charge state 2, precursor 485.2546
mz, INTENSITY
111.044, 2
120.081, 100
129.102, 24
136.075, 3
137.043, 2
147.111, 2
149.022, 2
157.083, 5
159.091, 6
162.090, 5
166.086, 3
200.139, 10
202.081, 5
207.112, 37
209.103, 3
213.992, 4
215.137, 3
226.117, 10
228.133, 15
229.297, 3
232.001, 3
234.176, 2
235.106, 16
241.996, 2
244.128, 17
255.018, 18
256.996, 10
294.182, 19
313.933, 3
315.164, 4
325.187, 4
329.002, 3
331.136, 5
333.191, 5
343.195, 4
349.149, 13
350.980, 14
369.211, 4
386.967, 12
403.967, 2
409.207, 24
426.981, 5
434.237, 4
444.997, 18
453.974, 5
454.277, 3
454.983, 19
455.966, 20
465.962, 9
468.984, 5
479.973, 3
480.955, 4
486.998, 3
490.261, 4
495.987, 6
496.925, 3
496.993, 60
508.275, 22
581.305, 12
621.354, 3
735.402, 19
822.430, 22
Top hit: FSNIVDKF
Probability: 0.99
Chemical formula: C46H68N10O13
Calculated monoisotopic mass: 968.4967 Da
Error: -2.1 ppm
Protein match: M-phase inducer phosphatase 2 (CDC25B, P30305)
Position in protein: 428-435
Protein's organism: Homo sapiens
Neutral mass: 968.495 Da
Peak identities: 120.081: Imm-F, 207.112: a2, 409.207: y3, 508.275: y4, 822.430: y7, 735.402: y6, 294.182: y2, 244.128: internal DK, 235.106: b2, 228.133: internal NI, 349.149: b3, 200.139: internal NI-CO, 331.136: b3-H2O, 202.081: internal SN, 343.195: internal VDK, 490.261: y4-H2O, 315.164: internal SNI, 621.354: y5, 166.086: y1

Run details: The analysed material came from Homo sapiens. MS/MS fragmentation: HCD.